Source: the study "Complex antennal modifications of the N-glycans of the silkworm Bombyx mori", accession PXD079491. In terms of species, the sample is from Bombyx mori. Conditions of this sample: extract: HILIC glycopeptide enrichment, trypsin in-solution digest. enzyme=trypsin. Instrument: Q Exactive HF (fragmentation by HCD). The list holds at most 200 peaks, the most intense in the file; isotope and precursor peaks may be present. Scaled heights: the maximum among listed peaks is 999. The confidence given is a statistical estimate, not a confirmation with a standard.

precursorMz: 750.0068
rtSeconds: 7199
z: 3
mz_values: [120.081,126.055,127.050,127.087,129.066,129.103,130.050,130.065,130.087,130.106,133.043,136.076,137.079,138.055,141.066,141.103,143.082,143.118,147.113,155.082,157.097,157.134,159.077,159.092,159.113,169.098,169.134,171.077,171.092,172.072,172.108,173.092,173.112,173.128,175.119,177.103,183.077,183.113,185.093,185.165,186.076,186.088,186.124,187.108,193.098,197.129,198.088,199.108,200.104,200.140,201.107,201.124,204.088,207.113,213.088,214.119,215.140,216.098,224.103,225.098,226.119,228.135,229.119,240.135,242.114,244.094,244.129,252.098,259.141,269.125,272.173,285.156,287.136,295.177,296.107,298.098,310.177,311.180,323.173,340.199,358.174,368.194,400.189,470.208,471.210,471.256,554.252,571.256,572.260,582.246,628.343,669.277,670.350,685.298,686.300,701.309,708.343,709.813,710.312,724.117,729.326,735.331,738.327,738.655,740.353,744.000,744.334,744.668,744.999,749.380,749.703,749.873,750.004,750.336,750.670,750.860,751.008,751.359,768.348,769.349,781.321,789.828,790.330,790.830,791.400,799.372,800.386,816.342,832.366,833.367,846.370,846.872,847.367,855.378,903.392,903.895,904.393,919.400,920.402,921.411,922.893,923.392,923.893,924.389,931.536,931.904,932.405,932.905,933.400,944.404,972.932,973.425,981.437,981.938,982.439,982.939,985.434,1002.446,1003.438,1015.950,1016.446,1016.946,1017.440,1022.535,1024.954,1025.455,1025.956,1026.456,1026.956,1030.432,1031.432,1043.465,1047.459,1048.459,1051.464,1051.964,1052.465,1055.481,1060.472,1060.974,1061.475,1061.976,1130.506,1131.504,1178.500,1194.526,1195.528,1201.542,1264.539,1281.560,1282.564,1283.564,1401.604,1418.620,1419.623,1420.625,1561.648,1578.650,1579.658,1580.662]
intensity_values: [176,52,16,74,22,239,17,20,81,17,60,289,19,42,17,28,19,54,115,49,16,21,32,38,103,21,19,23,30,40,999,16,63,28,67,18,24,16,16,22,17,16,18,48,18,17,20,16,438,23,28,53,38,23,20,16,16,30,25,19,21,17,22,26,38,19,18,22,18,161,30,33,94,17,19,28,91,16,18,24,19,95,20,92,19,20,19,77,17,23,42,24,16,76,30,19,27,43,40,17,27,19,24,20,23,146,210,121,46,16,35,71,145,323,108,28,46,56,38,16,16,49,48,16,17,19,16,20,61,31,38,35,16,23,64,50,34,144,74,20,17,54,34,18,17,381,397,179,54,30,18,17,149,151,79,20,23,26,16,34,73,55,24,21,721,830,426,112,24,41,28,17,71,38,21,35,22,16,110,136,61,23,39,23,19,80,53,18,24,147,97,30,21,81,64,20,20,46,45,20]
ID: [Carbamidomethyl]-AASVGNLC[Carbamidomethyl]HSFQSFNTC[Carbamidomethyl]YK (0.85)
Calculated monoisotopic mass: 2246.9837 Da
Share of listed intensity explained: 83%
Bonds covered: 18 of 18
Source protein: Mitochondrial-processing peptidase subunit beta (A0A8R2GE06)
Position in protein: 317-335
Species: Bombyx mori
Neutral mass: 2246.999 Da
Residues the ladder does not order: none
Peaks accounted for: 120.081 F immonium, 129.066 b1, 129.103 y1-H2O, 130.087 y1-NH3, 133.043 C(cam) immonium, 136.076 Y immonium, 137.079 Y immonium M+1, 141.066 AS-H2O internal, 147.113 y1, 157.097 VG internal, 159.077 AS internal, 159.113 SV-CO internal, 169.098 SV-H2O internal, 172.072 GN internal, 172.108 a2, 173.112 a2 M+1, 187.108 SV internal, 198.088 QS-H2O internal, 200.104 b2, 200.140 NL-CO internal, 201.107 b2 M+1, 216.098 QS internal, 225.098 HS internal, 226.119 SVG-H2O internal, 228.135 NL internal, 244.129 SVG internal, 259.141 a3, 269.125 b3-H2O, 285.156 GNL internal, 287.136 b3, 298.098 C[Carbamidomethyl]H internal, 310.177 y2, 311.180 y2 M+1, 358.174 SVGN internal, 368.194 b4-H2O, 470.208 y3, 471.210 y3 M+1, 571.256 y4, 572.260 y4 M+1, 670.350 b7, 685.298 y5, 686.300 y5 M+1, 709.813 y11++, 710.312 y11++ M+1, 744.000 precursor-H2O+++, 744.334 precursor-H2O+++ M+1, 744.668 precursor-H2O+++ M+2, 744.999 precursor-H2O+++ M+3, 750.004 precursor+++, 750.336 precursor+++ M+1, 750.670 precursor+++ M+2, 751.008 precursor+++ M+3, 781.321 y12-NH3++, 789.828 y12++, 790.330 y12++ M+1, 790.830 y12++ M+2, 832.366 y6, 833.367 y6 M+1, 846.370 y13++, 846.872 y13++ M+1, 847.367 y13++ M+2, 903.392 y14++, 903.895 y14++ M+1, 904.393 y14++ M+2, 919.400 y7, 920.402 y7 M+1, 921.411 y7 M+2, 922.893 y15-H2O++, 923.392 y15-NH3++, 923.893 y15-NH3++ M+1, 924.389 y15-NH3++ M+2, 931.904 y15++, 932.405 y15++ M+1, 932.905 y15++ M+2, 933.400 y15++ M+3, 972.932 y16-NH3++, 973.425 y16-NH3++ M+1, 981.437 y16++, 981.938 y16++ M+1, 982.439 y16++ M+2, 982.939 y16++ M+3, 1015.950 y17-H2O++, 1016.446 y17-NH3++, 1016.946 y17-NH3++ M+1, 1017.440 y17-NH3++ M+2, 1024.954 y17++, 1025.455 y17++ M+1, 1025.956 y17++ M+2, 1026.456 y17++ M+3, 1030.432 y8-NH3, 1031.432 y8-NH3 M+1, 1047.459 y8, 1048.459 y8 M+1, 1051.964 y18-NH3++, 1052.465 y18-NH3++ M+1, 1060.472 y18++, 1060.974 y18++ M+1, 1061.475 y18++ M+2, 1061.976 y18++ M+3, 1194.526 y9, 1195.528 y9 M+1, 1201.542 b11, 1264.539 y10-NH3, 1281.560 y10, 1282.564 y10 M+1, 1283.564 y10 M+2, 1401.604 y11-NH3, 1418.620 y11, 1419.623 y11 M+1, 1420.625 y11 M+2, 1578.650 y12, 1579.658 y12 M+1, 1580.662 y12 M+2